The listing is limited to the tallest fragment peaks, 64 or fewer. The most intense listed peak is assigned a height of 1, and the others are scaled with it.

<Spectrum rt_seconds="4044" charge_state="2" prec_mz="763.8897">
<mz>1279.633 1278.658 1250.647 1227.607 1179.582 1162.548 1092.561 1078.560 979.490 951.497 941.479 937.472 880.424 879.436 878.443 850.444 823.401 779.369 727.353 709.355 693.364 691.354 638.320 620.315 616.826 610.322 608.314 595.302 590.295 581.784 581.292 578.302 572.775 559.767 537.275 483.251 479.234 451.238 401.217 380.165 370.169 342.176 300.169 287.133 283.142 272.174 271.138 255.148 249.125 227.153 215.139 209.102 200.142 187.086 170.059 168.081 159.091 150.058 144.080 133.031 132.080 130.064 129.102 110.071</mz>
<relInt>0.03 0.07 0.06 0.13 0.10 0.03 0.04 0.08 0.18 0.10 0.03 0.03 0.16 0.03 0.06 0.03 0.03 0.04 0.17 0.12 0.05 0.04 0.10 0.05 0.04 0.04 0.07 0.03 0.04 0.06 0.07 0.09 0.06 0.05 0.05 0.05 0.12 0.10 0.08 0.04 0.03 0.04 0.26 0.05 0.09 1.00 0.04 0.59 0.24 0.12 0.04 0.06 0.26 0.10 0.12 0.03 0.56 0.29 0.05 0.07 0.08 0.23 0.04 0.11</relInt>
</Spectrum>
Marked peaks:
150.058,y1 +M
249.125,y2 +V
590.295,y7
727.353,y8 +H
941.479,y10 +TI
1227.607,y13 +TGQ
300.169,b2 +WL
401.217,b3 +T
1179.582,b12
1278.658,b13 +V
1162.548,b12-NH3
581.292,b12-H2O++
581.784,b12-NH3++
272.174,a2
209.102,int. HA
215.139,int. LT
271.138,int. GGGV
287.133,int. TGQ
110.071,H immonium
159.091,W immonium
Peptide call: WLTGQTIHAGGGVVM
P(correct): 99%
Mods: none
Formula: C68H107N19O19S
Error: -4.1 ppm
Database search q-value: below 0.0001
Protein: Putative oxidoreductase (NITMOv2_0018, A0A0K2G7A5)
Species: Nitrospira moscoviensis
Precursor neutral mass: 1525.765 Da
Order not shown by the fragments: W1-L2, G4-Q5, T6-I7, A9-G12

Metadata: Species: Nitrospira moscoviensis. Conditions of this sample: run type: fraction series; strain: M-1; genome: NZ_CP011801.1; material: cells; medium: NOB mineral salts medium with nitrite; setting: membrane bioreactor, steady state; extract: soluble protein fraction, high pH reversed-phase fractionated; fraction: high pH fraction 6. The digestion used trypsin. Instrument for these spectra: Q Exactive.